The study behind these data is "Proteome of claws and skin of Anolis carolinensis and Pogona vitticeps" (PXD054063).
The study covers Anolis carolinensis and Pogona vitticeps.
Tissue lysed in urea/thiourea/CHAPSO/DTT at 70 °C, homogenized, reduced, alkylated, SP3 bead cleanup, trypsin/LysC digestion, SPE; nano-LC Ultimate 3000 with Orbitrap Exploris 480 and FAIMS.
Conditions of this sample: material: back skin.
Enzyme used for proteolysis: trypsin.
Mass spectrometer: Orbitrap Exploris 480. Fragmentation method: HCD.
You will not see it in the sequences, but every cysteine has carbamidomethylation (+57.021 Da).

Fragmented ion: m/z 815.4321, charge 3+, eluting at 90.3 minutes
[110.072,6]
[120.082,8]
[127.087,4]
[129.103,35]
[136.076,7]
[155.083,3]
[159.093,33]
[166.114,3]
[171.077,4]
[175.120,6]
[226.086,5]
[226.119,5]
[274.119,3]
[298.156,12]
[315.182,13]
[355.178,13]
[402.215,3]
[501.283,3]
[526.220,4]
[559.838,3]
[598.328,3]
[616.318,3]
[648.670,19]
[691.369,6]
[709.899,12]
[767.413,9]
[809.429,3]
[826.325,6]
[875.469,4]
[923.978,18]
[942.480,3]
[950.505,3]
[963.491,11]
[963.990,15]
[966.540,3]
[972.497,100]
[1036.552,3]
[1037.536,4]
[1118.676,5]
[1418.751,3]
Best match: VSWKPPTDDGGADLLGYIVERR (strong, 90%)
Modifications: none
Precursor mass error: +10.2 ppm
Bonds covered: 8 of 21
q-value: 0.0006
Protein match: Titin (TTN, A0ABM5EUM0)
Location: 32322-32343
Protein's organism: Pogona vitticeps
Precursor neutral mass: 2443.274 Da
Order not shown by the fragments: V1-W3, P6-D8, G10-D13, L14-E20
Labelled peaks:
- Y immonium, 136.076
- W immonium, 159.093
- y2++, 166.114
- y1, 175.120
- SW internal, 274.119
- WK internal, 315.182
- b3-H2O, 355.178
- SWK internal, 402.215
- b4, 501.283
- PPTDD internal, 526.220
- y9++, 559.838
- b5, 598.328
- y19+++, 691.369
- y13++, 709.899
- y14++, 767.413
- parent-H2O+++, 809.429
- y7-NH3, 875.469
- y17++, 923.978
- y18-H2O++, 963.491
- y18-NH3++, 963.990
- y18++, 972.497
- y19++, 1036.552
- y9, 1118.676
- y13, 1418.751